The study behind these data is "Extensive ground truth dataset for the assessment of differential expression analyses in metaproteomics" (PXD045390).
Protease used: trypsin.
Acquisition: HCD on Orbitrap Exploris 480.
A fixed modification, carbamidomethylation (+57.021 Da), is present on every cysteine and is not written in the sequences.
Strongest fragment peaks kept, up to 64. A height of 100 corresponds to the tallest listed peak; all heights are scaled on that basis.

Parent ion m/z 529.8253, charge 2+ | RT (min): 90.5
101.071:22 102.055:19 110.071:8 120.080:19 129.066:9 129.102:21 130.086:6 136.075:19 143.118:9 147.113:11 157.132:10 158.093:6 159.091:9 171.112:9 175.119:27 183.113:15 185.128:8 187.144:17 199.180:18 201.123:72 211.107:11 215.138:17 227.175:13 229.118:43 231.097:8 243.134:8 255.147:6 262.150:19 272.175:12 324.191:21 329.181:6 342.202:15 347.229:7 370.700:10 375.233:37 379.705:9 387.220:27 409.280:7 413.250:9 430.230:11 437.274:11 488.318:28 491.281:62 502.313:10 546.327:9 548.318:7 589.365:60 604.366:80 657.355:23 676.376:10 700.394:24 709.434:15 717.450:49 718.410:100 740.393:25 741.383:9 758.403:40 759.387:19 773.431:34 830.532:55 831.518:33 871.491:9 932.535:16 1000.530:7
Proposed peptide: EVLLLGSSLK
Probability: 0.99
Modifications: none | Chemical formula: C48H87N11O15 | Error: -2.1 ppm | Explained intensity: 35% | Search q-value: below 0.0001 | Residues the ladder does not order: E1-V2, G6-S7, S8-L9
Marked peaks: 102.055 a1; 129.102 y1-H2O; 130.086 y1-NH3; 147.113 y1; 201.123 a2; 211.107 b2-H2O; 229.118 b2; 324.191 b3-H2O; 342.202 b3; 347.229 y3; 437.274 b4-H2O; 491.281 y5; 604.366 y6; 717.450 y7; 830.532 y8
Probable co-eluting peptide: KATEVQTLETLLSR (3+, m/z 530.30): 175.119 y1; 262.150 y2; 375.233 y3; 430.230 b4; 488.318 y4; 589.365 y5; 657.355 b6; 718.410 y6; 758.403 b7; 871.491 b8; 932.535 y8; 1000.530 b9